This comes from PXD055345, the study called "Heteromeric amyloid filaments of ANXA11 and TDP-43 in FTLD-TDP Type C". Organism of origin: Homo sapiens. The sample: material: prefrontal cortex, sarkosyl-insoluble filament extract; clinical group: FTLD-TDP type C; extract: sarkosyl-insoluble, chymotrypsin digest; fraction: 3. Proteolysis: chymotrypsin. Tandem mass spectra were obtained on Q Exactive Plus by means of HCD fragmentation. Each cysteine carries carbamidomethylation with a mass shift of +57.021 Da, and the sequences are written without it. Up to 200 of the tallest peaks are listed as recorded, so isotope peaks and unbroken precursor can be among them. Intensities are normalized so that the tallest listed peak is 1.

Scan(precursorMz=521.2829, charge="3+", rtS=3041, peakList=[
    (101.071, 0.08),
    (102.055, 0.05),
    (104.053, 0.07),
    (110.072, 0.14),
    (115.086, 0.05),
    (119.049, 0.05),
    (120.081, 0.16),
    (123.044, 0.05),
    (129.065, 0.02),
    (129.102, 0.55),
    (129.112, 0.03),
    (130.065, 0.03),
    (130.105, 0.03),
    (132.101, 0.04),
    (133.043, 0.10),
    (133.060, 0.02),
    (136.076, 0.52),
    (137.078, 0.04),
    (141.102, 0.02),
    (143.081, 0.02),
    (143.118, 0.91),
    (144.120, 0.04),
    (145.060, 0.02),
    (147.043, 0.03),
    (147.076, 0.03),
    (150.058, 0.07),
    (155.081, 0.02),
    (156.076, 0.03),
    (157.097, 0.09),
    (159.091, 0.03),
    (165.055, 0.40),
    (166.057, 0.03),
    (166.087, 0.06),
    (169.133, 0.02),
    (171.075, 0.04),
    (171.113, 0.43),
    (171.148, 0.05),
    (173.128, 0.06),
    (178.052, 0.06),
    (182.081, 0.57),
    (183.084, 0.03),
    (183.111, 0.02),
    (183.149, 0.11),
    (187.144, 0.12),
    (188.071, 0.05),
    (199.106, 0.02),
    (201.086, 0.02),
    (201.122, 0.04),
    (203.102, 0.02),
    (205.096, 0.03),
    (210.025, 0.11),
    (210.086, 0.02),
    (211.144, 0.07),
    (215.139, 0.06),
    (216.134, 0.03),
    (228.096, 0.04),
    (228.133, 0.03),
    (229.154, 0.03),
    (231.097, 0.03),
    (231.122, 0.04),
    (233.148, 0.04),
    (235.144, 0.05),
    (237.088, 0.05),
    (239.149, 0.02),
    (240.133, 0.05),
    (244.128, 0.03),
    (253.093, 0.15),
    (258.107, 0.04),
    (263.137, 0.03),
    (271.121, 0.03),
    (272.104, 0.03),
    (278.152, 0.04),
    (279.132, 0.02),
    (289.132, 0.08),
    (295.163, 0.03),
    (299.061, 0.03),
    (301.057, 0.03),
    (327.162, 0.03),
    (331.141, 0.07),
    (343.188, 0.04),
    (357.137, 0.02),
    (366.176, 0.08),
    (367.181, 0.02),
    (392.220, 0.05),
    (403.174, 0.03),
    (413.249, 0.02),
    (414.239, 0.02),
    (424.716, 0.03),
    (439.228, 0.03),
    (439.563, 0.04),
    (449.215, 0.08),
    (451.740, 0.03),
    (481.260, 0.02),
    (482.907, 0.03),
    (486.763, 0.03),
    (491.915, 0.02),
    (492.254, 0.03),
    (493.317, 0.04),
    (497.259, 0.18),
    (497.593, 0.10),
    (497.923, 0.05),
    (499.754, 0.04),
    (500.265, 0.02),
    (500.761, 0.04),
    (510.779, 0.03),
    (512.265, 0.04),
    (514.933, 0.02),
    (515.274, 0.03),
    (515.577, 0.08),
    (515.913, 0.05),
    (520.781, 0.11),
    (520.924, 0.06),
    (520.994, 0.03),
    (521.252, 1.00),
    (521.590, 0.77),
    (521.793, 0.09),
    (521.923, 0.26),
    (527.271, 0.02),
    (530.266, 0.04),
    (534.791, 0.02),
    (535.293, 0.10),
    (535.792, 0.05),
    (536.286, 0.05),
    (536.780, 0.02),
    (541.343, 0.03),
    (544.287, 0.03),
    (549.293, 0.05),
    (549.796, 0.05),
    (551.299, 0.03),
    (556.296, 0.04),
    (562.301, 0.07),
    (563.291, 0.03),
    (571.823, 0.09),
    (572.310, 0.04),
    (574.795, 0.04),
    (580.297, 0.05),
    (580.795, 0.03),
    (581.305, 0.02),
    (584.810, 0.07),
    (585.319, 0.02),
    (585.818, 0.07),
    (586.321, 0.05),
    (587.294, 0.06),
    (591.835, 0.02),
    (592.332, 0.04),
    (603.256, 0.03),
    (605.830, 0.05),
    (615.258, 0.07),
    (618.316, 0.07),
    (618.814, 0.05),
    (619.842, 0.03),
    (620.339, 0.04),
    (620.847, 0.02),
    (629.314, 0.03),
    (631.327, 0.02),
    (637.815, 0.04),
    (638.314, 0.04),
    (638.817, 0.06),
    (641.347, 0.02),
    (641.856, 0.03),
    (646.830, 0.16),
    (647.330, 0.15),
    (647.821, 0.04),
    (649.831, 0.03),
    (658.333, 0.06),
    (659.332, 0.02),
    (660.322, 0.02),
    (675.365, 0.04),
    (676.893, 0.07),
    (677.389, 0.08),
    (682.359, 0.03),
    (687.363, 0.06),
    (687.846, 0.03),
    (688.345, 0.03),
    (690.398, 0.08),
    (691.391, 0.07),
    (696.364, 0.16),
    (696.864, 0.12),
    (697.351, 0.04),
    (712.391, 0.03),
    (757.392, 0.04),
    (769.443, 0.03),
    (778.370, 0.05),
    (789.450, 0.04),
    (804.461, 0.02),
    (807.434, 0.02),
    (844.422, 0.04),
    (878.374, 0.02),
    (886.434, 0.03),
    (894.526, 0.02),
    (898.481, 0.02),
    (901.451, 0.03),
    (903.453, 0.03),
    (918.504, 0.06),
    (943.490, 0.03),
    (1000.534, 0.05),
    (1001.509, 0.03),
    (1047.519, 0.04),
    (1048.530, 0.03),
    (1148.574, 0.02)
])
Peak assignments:
- imm(E), 102.055
- imm(C(cam)), 133.043
- imm(Y), 136.076
- imm(Y) isotope, 137.078
- a2+, 143.118
- a2+ isotope, 144.120
- b2+, 171.113
- y1+, 182.081
- y1+ isotope, 183.084
- GAV internal, 228.133
- y2+, 295.163
- b3+, 331.141
- y3+, 392.220
- b5-H2O+, 512.265
- precursor-H2O+++, 515.274
- b11-H2O++, 527.271
- b5+, 530.266
- b11++, 536.286
- b6+, 587.294
- b7+, 658.333
- b7+ isotope, 659.332
- b14-NH3++, 682.359
- y13-H2O++, 687.363
- y13-NH3++, 687.846
- y13-NH3++ isotope, 688.345
- y13++, 696.364
- y13++ isotope, 696.864
- b8+, 757.392
- b9+, 886.434
Plausible peptides:
1. AVCKAGAVEKGVPLY 95%
Modified residues: only the fixed ones; Elemental formula: C70H116N18O20S; Mass error: -4.2 ppm; Intensity explained: 26%; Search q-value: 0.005; Protein match: Alpha-enolase (ENO1, P06733); Neutral mass: 1560.827 Da
Probable co-eluting peptide: AVVGSTEEVKIGNKM, charge 3, m/z 521.28; its peaks: y1+ 150.058, y2+ 278.152, y4+ 449.215, y5+ 562.301, y6+ 690.398, y8+ 918.504, b10+ 1000.534